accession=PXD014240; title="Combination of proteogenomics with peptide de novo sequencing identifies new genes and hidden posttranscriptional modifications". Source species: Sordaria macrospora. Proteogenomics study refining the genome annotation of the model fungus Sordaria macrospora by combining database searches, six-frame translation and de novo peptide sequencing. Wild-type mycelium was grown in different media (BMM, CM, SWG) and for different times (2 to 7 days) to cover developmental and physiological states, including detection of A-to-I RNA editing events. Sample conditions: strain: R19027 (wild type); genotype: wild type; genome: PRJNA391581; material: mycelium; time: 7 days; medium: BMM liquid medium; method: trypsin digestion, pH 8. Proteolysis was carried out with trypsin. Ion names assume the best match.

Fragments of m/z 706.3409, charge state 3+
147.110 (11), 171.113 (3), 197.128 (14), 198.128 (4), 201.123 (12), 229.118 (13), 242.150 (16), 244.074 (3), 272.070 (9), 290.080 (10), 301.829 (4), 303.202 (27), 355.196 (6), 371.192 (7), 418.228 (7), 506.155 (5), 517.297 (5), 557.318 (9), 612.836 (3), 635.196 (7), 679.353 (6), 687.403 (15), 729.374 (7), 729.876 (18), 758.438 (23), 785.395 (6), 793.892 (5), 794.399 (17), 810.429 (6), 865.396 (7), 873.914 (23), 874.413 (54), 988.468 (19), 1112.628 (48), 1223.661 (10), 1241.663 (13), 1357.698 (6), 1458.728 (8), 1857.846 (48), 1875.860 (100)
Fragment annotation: [(147.110, "y1"), (303.202, "y3"), (418.228, "y4"), (517.297, "y5"), (687.403, "y7"), (758.438, "y8"), (1112.628, "y11"), (1241.663, "y12"), (729.374, "y14++"), (793.892, "y15++"), (873.914, "y16++"), (1875.860, "y17"), (242.150, "b3"), (371.192, "b4"), (1223.661, "y12-H2O"), (865.396, "y16-NH3++"), (1857.846, "y17-H2O"), (171.113, "int AV"), (201.123, "int VE-CO"), (229.118, "int VE"), (272.070, "int EC(cam)-H2O"), (290.080, "int EC(cam)"), (355.196, "int PEK"), (506.155, "int C(cam)ETD")]
Proposed peptide: AAVEC(cam)ETDEPEKAGIVDGVK
Probability correct: 99%
Modifications: carbamidomethylation on C5 | Theoretical neutral mass: 2115.9994 Da | Bond coverage: 12 of 19 | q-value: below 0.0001 | Organism: Sordaria macrospora | Observed mass: 2116.001 Da